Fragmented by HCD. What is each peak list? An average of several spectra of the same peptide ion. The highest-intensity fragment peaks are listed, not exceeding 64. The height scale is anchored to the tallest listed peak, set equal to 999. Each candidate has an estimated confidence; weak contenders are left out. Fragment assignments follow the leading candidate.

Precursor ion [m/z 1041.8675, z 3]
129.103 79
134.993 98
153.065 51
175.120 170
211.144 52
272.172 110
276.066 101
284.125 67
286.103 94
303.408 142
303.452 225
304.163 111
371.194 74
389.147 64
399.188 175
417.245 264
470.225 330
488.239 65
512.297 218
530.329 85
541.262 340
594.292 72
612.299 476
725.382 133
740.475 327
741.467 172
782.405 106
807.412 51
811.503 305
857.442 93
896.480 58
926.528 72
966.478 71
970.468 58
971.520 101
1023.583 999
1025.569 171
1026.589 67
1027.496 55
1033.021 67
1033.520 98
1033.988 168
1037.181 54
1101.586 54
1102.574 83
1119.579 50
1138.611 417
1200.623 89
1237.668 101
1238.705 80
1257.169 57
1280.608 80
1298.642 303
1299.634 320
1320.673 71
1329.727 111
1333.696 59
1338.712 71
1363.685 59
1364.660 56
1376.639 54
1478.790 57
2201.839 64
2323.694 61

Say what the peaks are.
1023.583 is b11 | 612.299 is b7 | 1138.611 is b12 | 541.262 is b6 | 470.225 is b5 | 1299.634 is y11 M+1 | 811.503 is y7 | 1298.642 is y11 | 417.245 is y3 | 512.297 is b11++ | 399.188 is b4 | 175.120 is y1 | 725.382 is b8 | 304.163 is y2 | 782.405 is b9 | 276.066 is internal C(cam)D | 286.103 is b3 | 530.329 is y4 | 371.194 is a4 | 594.292 is b7-H2O | 926.528 is y8 | 284.125 is internal PDA | 389.147 is internal LC(cam)D | 1478.790 is b16-H2O | 211.144 is internal PI | 153.065 is b2-H2O

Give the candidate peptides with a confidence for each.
{"(ac)-AGDIAAAIGLKDVTTGDTLC(cam)DPDAPIILER": 0.99}

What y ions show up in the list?
y1, y2, y3, y4, y7, y8 and y11.

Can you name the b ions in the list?
b3, b4, b5, b6, b7, b8, b9, b11 and b12.

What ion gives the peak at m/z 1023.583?
Ion: b11. m/z: 1023.583. Corresponds to the first 11 residues (AGDIAAAIGLK), charge 1+.